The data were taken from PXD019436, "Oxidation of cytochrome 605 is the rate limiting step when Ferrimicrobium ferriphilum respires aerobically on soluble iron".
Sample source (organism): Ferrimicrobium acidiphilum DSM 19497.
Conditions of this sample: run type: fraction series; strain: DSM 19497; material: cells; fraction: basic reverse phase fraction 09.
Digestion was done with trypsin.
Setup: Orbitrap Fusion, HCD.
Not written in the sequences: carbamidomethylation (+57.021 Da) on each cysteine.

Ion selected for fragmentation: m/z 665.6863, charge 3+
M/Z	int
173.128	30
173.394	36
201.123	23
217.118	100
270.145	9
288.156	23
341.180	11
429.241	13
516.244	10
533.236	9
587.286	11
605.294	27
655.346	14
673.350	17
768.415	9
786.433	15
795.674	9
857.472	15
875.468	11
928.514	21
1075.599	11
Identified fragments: y2 = 217.118, a2 = 173.128, b3 = 288.156, b2 = 201.123, b11 = 928.514, b8 = 673.350, b10 = 857.472, b9 = 786.433, b8-H2O = 655.346, b4-H2O = 341.180, b3-H2O = 270.145, b9-H2O = 768.415
Potential peptides:
1. SLSAAATAIAAFVGFTEVAPT | 90%
Elemental formula: C91H143N21O29 | Monoisotopic mass: 1994.0361 Da | Mass error: +0.5 ppm | Matched intensity: 67% | Backbone bonds with an ion: 7 of 20 | Organism: Ferrimicrobium acidiphilum | Neutral mass: 1994.037 Da